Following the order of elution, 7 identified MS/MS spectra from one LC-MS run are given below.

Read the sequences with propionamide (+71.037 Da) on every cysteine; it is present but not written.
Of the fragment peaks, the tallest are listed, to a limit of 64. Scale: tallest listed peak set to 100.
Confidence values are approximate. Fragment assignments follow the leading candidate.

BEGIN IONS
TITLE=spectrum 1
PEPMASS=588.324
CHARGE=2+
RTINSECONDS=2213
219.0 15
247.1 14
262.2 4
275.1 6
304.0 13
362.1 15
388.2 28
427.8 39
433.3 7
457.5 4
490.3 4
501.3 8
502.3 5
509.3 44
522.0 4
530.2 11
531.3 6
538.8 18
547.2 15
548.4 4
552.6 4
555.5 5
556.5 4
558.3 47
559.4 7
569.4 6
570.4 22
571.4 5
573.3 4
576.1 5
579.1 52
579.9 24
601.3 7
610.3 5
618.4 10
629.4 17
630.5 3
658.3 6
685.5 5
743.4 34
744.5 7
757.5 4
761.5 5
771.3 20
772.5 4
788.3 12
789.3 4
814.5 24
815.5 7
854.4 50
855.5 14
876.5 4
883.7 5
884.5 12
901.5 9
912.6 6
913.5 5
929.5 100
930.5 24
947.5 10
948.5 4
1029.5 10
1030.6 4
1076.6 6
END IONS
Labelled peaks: {"y9": 929.5, "parent-H2O++": 579.1, "y5": 558.3, "y7": 743.4, "y3": 388.2, "y8": 814.5, "y9 isotope": 930.5, "b8-NH3": 771.3, "y10++": 538.8, "y6": 629.4, "b3": 362.1, "a2": 219.0, "b5": 547.2, "b2": 247.1, "b8": 788.3, "b9-NH3": 884.5, "b5-NH3": 530.2, "b10": 1029.5, "b6": 618.4, "b9": 901.5, "y4": 501.3, "b4": 433.3, "y7 isotope": 744.5, "y5 isotope": 559.4, "b6-NH3": 601.3, "y8 isotope": 815.5, "b7-NH3": 658.3, "y2": 275.1, "y10": 1076.6, "b10 isotope": 1030.6, "b8 isotope": 789.3, "b5 isotope": 548.4, "y6 isotope": 630.5}
Matches:
* VFDANAGIIQK	0.99
PTMs: none

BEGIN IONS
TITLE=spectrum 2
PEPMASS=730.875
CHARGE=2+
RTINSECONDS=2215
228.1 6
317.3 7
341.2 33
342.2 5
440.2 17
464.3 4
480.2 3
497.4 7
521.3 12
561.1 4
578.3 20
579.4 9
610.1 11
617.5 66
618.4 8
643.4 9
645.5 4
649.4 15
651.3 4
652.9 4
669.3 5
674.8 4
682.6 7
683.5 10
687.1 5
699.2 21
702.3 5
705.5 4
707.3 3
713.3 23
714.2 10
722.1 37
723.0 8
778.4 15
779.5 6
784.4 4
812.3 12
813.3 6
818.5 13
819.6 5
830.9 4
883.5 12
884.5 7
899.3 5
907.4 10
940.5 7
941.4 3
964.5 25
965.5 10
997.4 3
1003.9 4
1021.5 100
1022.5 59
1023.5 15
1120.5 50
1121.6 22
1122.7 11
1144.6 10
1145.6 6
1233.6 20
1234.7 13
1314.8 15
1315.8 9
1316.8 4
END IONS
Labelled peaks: {"y11": 1021.5, "y13++": 617.5, "y11 isotope": 1022.5, "y12": 1120.5, "parent-H2O++": 722.1, "b3": 341.2, "y10": 964.5, "y12 isotope": 1121.6, "y6": 578.3, "y13": 1233.6, "b4": 440.2, "b14": 1314.8, "y7": 649.4, "y8": 778.4, "y13 isotope": 1234.7, "b9": 883.5, "y5": 521.3, "y10 isotope": 965.5, "y9": 907.4, "b12": 1144.6, "b7": 683.5, "b14 isotope": 1315.8, "y6 isotope": 579.4, "b9 isotope": 884.5, "y3": 317.3, "b5": 497.4, "b10": 940.5, "b12 isotope": 1145.6, "y8 isotope": 779.5, "b2": 228.1, "y4": 464.3, "a8": 784.4, "b10 isotope": 941.4, "b11": 997.4, "b5-NH3": 480.2}
Matches:
* NILVGGEEAGGM(ox)GLK	0.99
PTMs: oxidation on M12

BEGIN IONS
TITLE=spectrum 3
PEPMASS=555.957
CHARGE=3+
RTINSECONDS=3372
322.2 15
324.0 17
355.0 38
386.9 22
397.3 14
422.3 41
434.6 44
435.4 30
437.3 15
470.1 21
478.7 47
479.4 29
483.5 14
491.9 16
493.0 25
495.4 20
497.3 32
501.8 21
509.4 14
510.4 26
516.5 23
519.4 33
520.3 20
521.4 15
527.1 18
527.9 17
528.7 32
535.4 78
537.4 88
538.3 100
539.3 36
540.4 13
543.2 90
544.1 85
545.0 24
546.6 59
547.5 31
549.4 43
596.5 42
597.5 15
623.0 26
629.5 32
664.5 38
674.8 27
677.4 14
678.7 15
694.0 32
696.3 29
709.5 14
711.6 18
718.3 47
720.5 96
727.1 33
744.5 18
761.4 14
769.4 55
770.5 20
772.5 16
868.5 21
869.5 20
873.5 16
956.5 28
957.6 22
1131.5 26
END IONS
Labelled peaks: {"y12++": 720.5, "y4": 535.4, "y3": 422.3, "y5": 664.5, "y8++": 519.4, "b6": 629.5, "b12++": 696.3, "b11++": 623.0, "b10": 1131.5, "b9-H2O++": 493.0, "b5": 516.5, "b9++": 501.8, "b7": 744.5, "b8": 873.5, "b8++": 437.3, "b4-H2O or y6++": 397.3}
Matches:
* LISTTLDEEEIFQK	0.99
PTMs: none

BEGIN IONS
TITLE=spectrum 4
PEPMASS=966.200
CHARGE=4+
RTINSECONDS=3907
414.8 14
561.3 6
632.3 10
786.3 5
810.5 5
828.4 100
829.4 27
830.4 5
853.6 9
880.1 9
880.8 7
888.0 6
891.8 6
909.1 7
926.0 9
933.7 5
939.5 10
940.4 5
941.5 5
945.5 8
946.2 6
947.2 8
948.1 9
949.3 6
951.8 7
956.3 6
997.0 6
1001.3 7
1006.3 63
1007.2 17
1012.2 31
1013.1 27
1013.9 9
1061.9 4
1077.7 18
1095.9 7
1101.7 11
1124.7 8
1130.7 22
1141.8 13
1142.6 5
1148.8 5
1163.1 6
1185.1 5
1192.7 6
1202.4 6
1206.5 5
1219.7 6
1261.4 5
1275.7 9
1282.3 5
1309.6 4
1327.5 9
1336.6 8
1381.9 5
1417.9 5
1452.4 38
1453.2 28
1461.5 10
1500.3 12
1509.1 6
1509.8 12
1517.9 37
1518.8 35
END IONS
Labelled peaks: {"y8": 828.4, "b27-H2O++": 1452.4, "b28++": 1517.9, "y8 isotope": 829.4, "b19++": 1077.7, "y8++": 414.8, "b21++": 1141.8, "b13": 1509.8, "y6": 632.3, "b27++": 1461.5, "b25-H2O++ or b25-NH3++": 1327.5, "y5": 561.3, "y9": 941.5, "y8-H2O": 810.5, "b26++": 1417.9}
Matches:
* ASGGEPLEYQWYKDGTEIEGATSNSYSIPVASPSDR	0.90
PTMs: none

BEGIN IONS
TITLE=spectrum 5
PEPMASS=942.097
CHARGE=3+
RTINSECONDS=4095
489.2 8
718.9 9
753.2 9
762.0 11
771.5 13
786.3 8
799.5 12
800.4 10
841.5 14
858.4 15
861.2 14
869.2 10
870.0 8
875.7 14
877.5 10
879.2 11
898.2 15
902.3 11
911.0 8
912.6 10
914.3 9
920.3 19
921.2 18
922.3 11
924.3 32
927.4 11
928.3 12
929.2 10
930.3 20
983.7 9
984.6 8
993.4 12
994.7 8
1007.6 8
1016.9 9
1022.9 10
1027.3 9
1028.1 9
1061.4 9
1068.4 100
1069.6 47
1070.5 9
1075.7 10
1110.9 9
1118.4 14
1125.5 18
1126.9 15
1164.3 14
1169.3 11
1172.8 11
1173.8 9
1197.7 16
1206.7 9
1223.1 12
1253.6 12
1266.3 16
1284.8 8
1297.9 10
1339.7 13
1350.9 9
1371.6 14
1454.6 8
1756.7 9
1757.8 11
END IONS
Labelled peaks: {"y8": 1068.4, "b11": 1125.5, "b23++": 1266.3, "y9": 1197.7, "y6": 858.4, "y11": 1371.6, "y19++": 1118.4, "y14-H2O++ or y6-NH3": 841.5, "b24++": 1339.7, "y5": 771.5, "b12": 1253.6, "b17 isotope": 1757.8, "b17++": 879.2, "b18++": 927.4, "b15-H2O++": 762.0, "y17++": 1016.9, "b17": 1756.7, "b5": 489.2, "y10": 1284.8, "y13++": 786.3}
Matches:
* GCEGATTTFSVQAESSEPLSYQWFK	0.90
PTMs: only the fixed ones

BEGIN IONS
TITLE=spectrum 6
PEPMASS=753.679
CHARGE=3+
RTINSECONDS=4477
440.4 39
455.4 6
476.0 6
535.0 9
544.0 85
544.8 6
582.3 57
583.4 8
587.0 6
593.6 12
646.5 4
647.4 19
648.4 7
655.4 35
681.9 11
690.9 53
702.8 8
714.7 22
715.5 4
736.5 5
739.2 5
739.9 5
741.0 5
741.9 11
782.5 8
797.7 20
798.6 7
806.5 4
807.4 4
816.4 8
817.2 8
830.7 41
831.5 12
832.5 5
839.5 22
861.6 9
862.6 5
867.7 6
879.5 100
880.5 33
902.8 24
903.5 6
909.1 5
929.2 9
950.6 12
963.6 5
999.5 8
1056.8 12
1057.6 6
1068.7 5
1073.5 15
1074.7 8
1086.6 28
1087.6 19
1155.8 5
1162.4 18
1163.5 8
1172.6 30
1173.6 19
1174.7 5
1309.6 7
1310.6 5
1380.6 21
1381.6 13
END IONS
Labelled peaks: {"y7": 879.5, "y4": 582.3, "b11++": 690.9, "b14-H2O++": 830.7, "y7++": 440.4, "b10++": 655.4, "y7 isotope": 880.5, "b14++": 839.5, "b11": 1380.6, "y13++": 797.7, "b9": 1162.4, "b11 isotope": 1381.6, "y8": 950.6, "b11-H2O++": 681.9, "y4 isotope": 583.4, "b9 isotope": 1163.5, "b8": 999.5, "y6": 782.5, "b10": 1309.6, "y8++": 476.0, "b10 isotope": 1310.6}
Matches:
* YSQWTDSMYFAPSIPYFR	0.90
PTMs: none

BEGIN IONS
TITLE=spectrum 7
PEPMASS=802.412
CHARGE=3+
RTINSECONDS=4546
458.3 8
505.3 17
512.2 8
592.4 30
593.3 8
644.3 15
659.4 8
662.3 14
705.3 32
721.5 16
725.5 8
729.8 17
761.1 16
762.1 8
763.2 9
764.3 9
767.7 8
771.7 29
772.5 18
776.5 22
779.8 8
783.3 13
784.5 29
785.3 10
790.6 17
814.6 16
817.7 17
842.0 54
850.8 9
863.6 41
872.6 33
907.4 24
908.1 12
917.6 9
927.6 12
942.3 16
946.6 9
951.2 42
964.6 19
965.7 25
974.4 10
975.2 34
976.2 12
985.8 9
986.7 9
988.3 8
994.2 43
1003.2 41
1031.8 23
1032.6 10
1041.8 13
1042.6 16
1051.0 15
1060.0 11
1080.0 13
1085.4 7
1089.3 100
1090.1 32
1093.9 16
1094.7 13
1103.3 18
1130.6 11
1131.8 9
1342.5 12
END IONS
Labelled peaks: {"b17-H2O++": 842.0, "b20++ or y20-H2O++": 994.2, "b19++": 951.2, "y9": 863.6, "y20++": 1003.2, "y17++": 872.6, "y7": 705.3, "y6": 592.4, "b18++": 907.4, "y8": 776.5, "y10": 964.6, "y22++": 1103.3, "y5": 505.3, "b14++": 721.5, "b7-H2O": 644.3, "b7": 662.3, "y19++": 974.4, "y6 isotope": 593.3, "b5": 458.3}
Matches:
* SISLGGFGPFYTDVTSALSSLGTK	0.99
PTMs: none

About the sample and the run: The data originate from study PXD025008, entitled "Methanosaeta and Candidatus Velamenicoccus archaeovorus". Conditions of this sample: run type: fraction series; organism: Methanosaeta and Candidatus Velamenicoccus archaeovorus (enrichment culture); material: cells; medium: methanogenic medium with limonene as carbon source; fraction: gel slice 01. enzyme=trypsin. The instrument in this experiment was LTQ Orbitrap Velos; ions were fragmented by CID. Fragment m/z values are accurate only to about 0.5.